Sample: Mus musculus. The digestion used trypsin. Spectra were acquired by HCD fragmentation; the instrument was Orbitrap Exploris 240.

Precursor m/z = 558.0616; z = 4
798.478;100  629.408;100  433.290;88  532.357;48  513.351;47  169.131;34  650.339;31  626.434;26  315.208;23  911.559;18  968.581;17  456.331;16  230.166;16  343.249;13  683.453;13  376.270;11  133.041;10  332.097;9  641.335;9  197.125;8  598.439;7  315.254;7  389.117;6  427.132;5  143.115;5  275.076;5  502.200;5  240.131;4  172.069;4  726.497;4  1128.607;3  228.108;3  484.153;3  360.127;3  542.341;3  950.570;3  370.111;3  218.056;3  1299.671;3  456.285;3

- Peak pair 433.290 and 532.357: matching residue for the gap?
  Subtraction gives 99.067, which matches the residue mass of valine (V) (99.068).

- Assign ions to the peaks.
  376.270: y1, 433.290: y2, 532.357: y3, 629.408: y4, 315.208: y4 2+, 343.249: b1, 456.331: b2, 513.351: b3, 626.434: b4, 683.453: b5, 798.478: b6, 911.559: b7, 968.581: b8, 1128.607: b9, 1299.671: b11, 950.570: b8-H2O, 315.254: a1, 598.439: a4, 169.131: int PV-CO, 172.069: int NG, 197.125: int PV, 218.056: int GC[Carbamidomethyl], 275.076: int C[Carbamidomethyl]N, 332.097: int GC[Carbamidomethyl]N, 360.127: int NGMG, 389.117: int GC[Carbamidomethyl]NG, 133.041: imm(C(cam)), 230.166: tag ion

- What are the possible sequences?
  * [TMT6plex]-ILGLGDLGC[Carbamidomethyl]NGMGIPVGK[TMT6plex]: near certain, 99%

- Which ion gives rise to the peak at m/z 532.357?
  You are looking at y3 at m/z 532.357, which corresponds to the last 3 residues (VGK), charge 1+.

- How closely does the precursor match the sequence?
  theoretical_mz=558.0679; error=-11.4 ppm.

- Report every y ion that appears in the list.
  y1, y2, y3 and y4.